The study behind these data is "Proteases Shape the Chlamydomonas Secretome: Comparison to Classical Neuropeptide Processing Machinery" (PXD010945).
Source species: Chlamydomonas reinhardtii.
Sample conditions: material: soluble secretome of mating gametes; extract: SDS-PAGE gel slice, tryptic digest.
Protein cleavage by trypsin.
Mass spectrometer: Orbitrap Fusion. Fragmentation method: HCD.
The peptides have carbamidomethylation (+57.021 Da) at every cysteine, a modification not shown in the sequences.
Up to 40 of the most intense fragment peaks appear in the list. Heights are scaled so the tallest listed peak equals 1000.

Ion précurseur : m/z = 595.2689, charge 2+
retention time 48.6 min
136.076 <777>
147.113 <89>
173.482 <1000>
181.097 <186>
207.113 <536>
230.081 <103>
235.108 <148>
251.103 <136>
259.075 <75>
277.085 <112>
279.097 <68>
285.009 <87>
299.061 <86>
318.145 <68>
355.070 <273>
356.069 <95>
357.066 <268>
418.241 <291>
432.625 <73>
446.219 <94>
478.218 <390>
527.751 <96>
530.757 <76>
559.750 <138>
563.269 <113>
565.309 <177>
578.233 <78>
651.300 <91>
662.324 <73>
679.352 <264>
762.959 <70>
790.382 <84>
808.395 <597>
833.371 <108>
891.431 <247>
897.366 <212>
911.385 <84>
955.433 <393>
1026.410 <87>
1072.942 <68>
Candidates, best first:
  AYM[+15.9949]ENFGSVR (confidence 0.99)
Theoretical neutral mass: 1188.5234 Da
Share of listed intensity explained: 58%
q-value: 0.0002
Protein: RRM domain-containing protein (CHLRE_07g330300v5, A0A2K3DJU4)
Organism: Chlamydomonas reinhardtii
Neutral mass: 1188.523 Da
Peak labels: immonium Y = 136.076, a2 = 207.113, b2 = 235.108, internal M[+15.9949]E-H2O = 259.075, internal M[+15.9949]E = 277.085, b3-CH4SO = 318.145, y4 = 418.241, y8-CH4SO++ = 446.219, y8++ = 478.218, y9-CH4SO++ = 527.751, y9++ = 559.750, parent-CH4SO++ = 563.269, y5 = 565.309, y6-NH3 = 662.324, y6 = 679.352, y7-H2O = 790.382, y7 = 808.395, y8-CH4SO = 891.431, y8 = 955.433